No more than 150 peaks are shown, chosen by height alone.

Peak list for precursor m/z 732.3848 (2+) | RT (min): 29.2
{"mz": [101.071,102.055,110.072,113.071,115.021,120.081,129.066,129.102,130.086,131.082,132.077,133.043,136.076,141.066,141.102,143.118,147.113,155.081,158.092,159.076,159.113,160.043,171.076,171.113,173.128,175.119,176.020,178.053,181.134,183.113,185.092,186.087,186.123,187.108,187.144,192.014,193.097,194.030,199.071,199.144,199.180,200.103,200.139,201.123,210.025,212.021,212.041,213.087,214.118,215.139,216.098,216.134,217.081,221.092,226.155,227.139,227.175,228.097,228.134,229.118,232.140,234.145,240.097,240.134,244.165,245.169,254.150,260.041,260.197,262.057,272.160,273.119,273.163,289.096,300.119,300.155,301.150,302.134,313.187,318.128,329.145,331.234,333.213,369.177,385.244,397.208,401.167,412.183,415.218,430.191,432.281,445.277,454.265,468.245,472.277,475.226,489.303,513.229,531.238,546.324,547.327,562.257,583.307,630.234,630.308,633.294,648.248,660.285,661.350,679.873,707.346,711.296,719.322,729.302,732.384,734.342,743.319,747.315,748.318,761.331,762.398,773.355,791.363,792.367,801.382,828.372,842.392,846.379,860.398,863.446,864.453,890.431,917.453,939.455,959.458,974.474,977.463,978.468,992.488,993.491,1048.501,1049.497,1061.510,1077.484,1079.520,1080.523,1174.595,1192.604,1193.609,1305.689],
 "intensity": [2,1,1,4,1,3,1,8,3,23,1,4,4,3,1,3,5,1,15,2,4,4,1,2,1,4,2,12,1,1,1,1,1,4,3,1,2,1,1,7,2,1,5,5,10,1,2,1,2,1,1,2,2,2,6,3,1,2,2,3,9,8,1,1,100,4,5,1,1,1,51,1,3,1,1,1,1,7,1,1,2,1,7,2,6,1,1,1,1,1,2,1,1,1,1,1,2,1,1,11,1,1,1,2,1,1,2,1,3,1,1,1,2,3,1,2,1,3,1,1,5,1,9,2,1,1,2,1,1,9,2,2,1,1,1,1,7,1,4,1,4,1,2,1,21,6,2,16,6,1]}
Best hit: (cam)-TLISETTDGGVVSK
Estimated probability: 80%
Measured neutral mass: 1462.755 Da
What each peak is: 102.055 is imm. E; 129.102 is y1-H2O; 130.086 is y1-NH3; 131.082 is a1; 147.113 is y1; 159.076 is b1; 159.113 is internal VS-CO; 173.128 is internal IS-CO; 183.113 is internal IS-H2O; 187.108 is internal VS; 199.071 is internal SE-H2O; 199.144 is internal VV; 199.180 is internal LI-CO; 201.123 is internal IS; 214.118 is internal GGV; 216.134 is y2-H2O; 217.081 is internal SE; 227.175 is internal LI; 234.145 is y2; 244.165 is a2; 245.169 is a2 iso1; 254.150 is b2-H2O; 272.160 is b2; 273.163 is b2 iso1; 300.119 is internal SET-H2O; 313.187 is internal GGVV; 318.128 is internal SET; 329.145 is internal DGGV; 333.213 is y3; 385.244 is b3; 432.281 is y4; 454.265 is b4-H2O; 472.277 is b4; 489.303 is y5; 546.324 is y6; 547.327 is y6 iso1; 583.307 is b5-H2O; 661.350 is y7; 732.384 is precursor(2+); 762.398 is y8; 863.446 is y9; 864.453 is y9 iso1; 974.474 is y10-H2O; 992.488 is y10; 993.491 is y10 iso1; 1061.510 is y11-H2O; 1079.520 is y11; 1080.523 is y11 iso1; 1174.595 is y12-H2O; 1192.604 is y12; 1193.609 is y12 iso1; 1305.689 is y13

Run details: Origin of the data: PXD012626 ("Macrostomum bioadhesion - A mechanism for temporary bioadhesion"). The sample was sourced from Macrostomum lignano. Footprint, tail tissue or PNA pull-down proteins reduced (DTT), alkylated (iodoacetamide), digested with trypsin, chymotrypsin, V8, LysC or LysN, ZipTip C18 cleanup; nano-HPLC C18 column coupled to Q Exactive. Conditions of this sample: strain: DV1; material: adhesive footprints. Protease for the digest: trypsin. For these measurements the instrument was Q Exactive and fragmentation was done by HCD.